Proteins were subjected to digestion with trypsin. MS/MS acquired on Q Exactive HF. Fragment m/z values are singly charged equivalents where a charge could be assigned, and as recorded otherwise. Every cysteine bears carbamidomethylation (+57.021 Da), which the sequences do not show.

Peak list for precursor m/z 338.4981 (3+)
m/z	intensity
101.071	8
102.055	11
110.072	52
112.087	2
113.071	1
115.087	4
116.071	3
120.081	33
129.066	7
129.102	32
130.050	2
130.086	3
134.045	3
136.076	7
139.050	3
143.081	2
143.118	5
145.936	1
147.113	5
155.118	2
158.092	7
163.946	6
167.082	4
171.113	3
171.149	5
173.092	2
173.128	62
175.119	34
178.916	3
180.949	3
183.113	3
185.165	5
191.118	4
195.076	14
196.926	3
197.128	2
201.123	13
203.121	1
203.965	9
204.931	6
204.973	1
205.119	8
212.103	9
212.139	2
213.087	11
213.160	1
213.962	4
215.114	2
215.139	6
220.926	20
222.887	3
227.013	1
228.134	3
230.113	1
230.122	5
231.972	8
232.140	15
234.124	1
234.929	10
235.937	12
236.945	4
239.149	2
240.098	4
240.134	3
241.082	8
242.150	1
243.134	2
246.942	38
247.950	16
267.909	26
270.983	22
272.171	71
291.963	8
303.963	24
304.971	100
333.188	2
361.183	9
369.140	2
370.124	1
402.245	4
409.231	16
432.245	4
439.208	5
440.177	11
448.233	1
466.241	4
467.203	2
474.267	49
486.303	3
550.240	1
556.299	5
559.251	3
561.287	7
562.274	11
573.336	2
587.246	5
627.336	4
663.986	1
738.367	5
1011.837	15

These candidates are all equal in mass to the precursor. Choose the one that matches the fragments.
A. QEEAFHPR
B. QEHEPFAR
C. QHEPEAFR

Select A (QEEAFHPR).

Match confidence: almost certain
Explained peaks:
272.171  y(2)
110.072  imm. H
175.119  y(1)
120.081  imm. F
409.231  y(3)
440.177  b(4)-H2O
102.055  imm. E
101.071  a(1)
241.082  b(2)-NH3
205.119  y(3)^2
158.092  y(1)-NH3
556.299  y(4)
587.246  b(5)-H2O
738.367  y(6)-H2O
627.336  y(5)
240.098  b(2)-H2O
369.140  b(3)-H2O
112.087  imm. R-NH3
370.124  b(3)-NH3
230.113  a(2)